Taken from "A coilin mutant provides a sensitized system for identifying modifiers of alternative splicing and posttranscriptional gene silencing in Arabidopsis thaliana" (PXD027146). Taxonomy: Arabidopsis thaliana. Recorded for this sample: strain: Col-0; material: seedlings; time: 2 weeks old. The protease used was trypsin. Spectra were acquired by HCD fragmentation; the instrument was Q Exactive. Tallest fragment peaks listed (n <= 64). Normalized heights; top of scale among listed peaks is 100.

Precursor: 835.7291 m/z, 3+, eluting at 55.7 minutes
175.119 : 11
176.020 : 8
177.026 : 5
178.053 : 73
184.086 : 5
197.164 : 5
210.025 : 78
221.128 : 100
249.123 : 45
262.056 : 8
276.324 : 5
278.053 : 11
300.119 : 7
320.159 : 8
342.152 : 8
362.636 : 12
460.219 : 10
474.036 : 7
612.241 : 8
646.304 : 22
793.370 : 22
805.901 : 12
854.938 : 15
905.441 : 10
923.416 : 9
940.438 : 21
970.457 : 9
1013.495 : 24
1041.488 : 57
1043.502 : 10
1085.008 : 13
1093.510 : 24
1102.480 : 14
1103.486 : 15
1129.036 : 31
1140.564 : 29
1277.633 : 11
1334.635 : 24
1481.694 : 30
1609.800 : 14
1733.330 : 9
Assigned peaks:
- y(1), 175.12
- y(4), 460.22
- y(5), 646.30
- y(6), 793.37
- y(7), 940.44
- y(8), 1041.49
- y(9), 1140.56
- y(10), 1277.63
- y(11), 1334.64
- y(12), 1481.69
- y(13), 1609.80
- y(14)^2+, 854.94
- y(17)^2+, 1013.50
- y(18)^2+, 1093.51
- y(19)^2+, 1129.04
- b(2), 249.12
- b(3), 320.16
- y(7)-NH3, 923.42
- y(18)-NH3^2+, 1085.01
- a(2), 221.13
- FGH internal, 342.15
Proposed sequence: TFAC[+57.0215]SETVKFGHVTFFWNGNR 99%
Error: -1.6 ppm
Bonds covered: 15 of 20
Precursor neutral mass: 2504.165 Da